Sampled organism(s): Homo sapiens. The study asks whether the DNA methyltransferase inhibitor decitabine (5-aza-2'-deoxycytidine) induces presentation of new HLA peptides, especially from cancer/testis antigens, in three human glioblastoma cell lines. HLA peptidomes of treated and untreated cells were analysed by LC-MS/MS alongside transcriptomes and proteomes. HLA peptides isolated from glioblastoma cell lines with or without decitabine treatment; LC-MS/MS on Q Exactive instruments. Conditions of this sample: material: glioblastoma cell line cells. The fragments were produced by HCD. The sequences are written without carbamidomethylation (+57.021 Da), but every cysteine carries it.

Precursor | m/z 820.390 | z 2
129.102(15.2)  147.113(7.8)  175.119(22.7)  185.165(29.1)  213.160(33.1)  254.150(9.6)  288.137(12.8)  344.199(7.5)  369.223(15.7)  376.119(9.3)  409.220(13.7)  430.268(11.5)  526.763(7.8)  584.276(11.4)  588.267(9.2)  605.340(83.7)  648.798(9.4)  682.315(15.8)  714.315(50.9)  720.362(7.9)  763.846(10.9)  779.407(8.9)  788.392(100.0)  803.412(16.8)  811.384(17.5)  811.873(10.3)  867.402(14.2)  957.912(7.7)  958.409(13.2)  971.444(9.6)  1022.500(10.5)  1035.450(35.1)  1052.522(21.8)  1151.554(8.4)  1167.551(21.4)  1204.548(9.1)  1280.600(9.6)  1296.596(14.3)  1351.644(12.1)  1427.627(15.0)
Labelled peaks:
ion	m/z
y1	175.119
a2	185.165
b2	213.160
b3	344.199
int. MED	376.119
y3	409.220
y9 2+	526.763
y10 2+	584.276
b5	588.267
y5	605.340
y11 2+	648.798
y12-CH4SO 2+	682.315
y12 2+	714.315
y6	720.362
y13 2+	763.846
p-CH4SO 2+	788.392
p-H2O 2+	811.384
p-NH3 2+	811.873
y7	867.402
b9-CH4SO	971.444
b9	1035.450
y9	1052.522
y10	1167.551
y11	1296.596
y12	1427.627
Leading candidate: LVMEDGKM[Oxidation]DPVAYR
ID confidence: 0.90
Also possible: none
Modified residues: oxidation on M8
Bond coverage: 10 of 13
From protein: Glutamine--tRNA ligase (QARS1, P47897)
Position in protein: 406-419
Protein's organism: Homo sapiens
Neutral mass: 1638.765 Da